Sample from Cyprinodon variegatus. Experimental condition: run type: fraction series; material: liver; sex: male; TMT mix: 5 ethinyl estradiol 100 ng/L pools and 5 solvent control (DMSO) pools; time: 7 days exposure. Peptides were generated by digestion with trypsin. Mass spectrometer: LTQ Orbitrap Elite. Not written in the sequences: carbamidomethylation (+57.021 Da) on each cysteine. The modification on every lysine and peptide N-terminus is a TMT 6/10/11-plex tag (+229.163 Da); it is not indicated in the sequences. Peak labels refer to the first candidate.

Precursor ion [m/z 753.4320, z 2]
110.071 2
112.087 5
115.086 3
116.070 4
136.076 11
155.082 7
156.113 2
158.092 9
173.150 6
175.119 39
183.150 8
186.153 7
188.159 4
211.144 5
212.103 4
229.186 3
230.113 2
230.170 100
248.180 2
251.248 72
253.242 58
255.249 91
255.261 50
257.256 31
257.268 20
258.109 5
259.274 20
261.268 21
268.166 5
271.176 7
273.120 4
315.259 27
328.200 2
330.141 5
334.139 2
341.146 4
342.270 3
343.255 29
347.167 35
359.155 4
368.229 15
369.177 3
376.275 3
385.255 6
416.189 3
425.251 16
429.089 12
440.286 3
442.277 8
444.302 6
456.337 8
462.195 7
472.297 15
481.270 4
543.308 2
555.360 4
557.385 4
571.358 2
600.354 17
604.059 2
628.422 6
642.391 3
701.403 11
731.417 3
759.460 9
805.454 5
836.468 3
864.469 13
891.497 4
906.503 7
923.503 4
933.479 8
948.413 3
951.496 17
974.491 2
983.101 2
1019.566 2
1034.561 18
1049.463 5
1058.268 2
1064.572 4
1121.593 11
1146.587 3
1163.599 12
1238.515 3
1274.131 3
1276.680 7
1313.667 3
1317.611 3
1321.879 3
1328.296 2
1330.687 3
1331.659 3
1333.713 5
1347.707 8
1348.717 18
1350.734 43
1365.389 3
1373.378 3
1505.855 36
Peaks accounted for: 175.119 is y1 +R, 385.255 is y3 +PL, 442.277 is y4 +G, 555.360 is y5 +L, 642.391 is y6 +S, 805.454 is y7 +Y, 906.503 is y8 +T, 1034.561 is y9 +Q, 1163.599 is y10 +E, 343.255 is b1 +L, 472.297 is b2 +E, 600.354 is b3 +Q, 701.403 is b4 +T, 864.469 is b5 +Y, 951.496 is b6 +S, 1064.572 is b7 +L, 1121.593 is b8 +G, 158.092 is y1-NH3, 271.176 is y2-NH3, 368.229 is y3-NH3, 425.251 is y4-NH3, 1146.587 is y10-NH3, 933.479 is b6-H2O, 315.259 is a1, 444.302 is a2, 836.468 is a5, 923.503 is a6, 1505.855 is prec, 268.166 is LGP internal, 341.146 is EQT-H2O internal, 359.155 is EQT internal, 112.087 is imm(R-NH3), 136.076 is imm(Y), 230.170 is tag ion
Candidate peptides: {"LEQTYSLGPLR": "confident, 99%"}
Molecular formula: C65[13C]4H113N16[15N]O20
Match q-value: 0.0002
Measured neutral mass: 1504.849 Da
Residues whose order the peaks leave open: P9-L10